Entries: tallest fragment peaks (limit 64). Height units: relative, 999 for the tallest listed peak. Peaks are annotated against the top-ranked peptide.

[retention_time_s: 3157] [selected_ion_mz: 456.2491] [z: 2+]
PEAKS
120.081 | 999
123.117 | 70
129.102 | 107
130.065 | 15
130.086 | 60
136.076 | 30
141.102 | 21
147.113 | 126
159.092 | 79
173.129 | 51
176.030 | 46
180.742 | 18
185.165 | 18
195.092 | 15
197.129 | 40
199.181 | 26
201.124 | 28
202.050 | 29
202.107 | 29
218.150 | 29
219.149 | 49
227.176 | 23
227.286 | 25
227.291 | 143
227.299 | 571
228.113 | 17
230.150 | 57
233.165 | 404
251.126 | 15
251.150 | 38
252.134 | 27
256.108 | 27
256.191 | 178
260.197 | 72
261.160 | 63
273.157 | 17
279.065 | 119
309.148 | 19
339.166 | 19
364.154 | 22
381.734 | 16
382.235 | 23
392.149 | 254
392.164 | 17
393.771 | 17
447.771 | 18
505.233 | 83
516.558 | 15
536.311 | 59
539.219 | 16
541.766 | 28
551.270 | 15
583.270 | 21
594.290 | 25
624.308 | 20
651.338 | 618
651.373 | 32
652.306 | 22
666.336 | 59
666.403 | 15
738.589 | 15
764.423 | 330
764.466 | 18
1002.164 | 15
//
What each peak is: 147.113 (y_1 +K); 260.197 (y_2 +I); 536.311 (y_4 +M(diox)L); 651.338 (y_5 +D); 764.423 (y_6 +L); 261.160 (b_2 +FL); 539.219 (b_4 +DM(diox)); 652.306 (b_5 +L); 129.102 (y_1-H2O); 130.086 (y_1-NH3); 233.165 (a_2); 624.308 (a_5); 199.181 (int(LI-CO)); 227.176 (int(LI)); 279.065 (int(DM(diox))); 392.149 (int(LDM(diox))); 505.233 (int(LDM(diox)L)); 120.081 (Imm-F)
Assignment: FLDM(diox)LIK - fairly high
Calculated monoisotopic mass: 910.4834 Da | Cleavages seen: 6 of 6 | Precursor neutral mass: 910.484 Da | Order not fixed by the main ion series: none

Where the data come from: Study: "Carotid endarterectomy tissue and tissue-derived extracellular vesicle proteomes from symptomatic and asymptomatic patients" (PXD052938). Organism(s): Homo sapiens. The proteins had been digested by trypsin. Spectra from Orbitrap Exploris 480, fragmentation method HCD.